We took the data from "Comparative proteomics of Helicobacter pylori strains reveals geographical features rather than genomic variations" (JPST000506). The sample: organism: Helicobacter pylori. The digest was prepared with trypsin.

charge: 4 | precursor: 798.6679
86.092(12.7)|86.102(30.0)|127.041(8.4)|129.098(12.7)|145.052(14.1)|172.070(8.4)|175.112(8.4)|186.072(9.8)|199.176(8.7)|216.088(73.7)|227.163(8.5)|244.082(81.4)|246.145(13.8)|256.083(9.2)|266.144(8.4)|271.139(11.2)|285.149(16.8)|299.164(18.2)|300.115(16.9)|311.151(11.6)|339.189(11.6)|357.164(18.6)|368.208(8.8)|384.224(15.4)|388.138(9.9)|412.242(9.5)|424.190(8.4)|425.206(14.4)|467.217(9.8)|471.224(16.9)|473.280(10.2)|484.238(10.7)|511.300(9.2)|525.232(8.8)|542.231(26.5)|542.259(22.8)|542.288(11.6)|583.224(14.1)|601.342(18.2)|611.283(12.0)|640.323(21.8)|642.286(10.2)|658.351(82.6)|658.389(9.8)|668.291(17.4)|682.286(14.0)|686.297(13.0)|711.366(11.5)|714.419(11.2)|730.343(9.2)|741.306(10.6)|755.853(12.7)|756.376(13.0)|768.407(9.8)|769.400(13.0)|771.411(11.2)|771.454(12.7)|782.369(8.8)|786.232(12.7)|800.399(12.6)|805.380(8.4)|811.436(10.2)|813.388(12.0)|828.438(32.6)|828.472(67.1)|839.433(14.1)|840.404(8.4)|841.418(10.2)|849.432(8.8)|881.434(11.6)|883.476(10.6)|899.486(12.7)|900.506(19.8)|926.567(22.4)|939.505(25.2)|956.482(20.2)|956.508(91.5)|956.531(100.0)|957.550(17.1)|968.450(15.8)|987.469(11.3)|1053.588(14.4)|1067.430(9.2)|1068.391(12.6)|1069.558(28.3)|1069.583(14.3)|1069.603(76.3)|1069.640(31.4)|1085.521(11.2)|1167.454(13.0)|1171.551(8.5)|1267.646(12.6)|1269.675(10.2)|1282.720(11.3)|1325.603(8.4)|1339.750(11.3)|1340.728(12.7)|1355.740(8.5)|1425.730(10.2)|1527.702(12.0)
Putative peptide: (cam)-DALNASGLKPSDVDSVILGNVLGAGLGQNIAR
Assignment confidence: 0.25
Alternative assignments: D(cam)ALNASGLKPSDVDSVILGNVLGAGLGQNIAR (confidence 0.05)
Precursor neutral mass: 3190.642 Da
Marked peaks (first sequence): 473.280 = y4, 601.342 = y5 +Q, 658.351 = y6 +G, 771.454 = y7 +L, 828.472 = y8 +G, 956.531 = y10 +GA, 1069.603 = y11 +L, 1282.720 = y13 +NV, 1339.750 = y14 +G, 471.224 = b4, 542.259 = b5 +A, 686.297 = b7 +SG, 1527.702 = b15, 811.436 = y8-NH3, 939.505 = y10-NH3, 525.232 = b5-NH3, 611.283 = b6-H2O, 668.291 = b7-H2O, 782.369 = b8-NH3, 755.853 = b15-NH3^2, 805.380 = b16-NH3^2, 271.139 = internal GNV, 384.224 = internal LGNV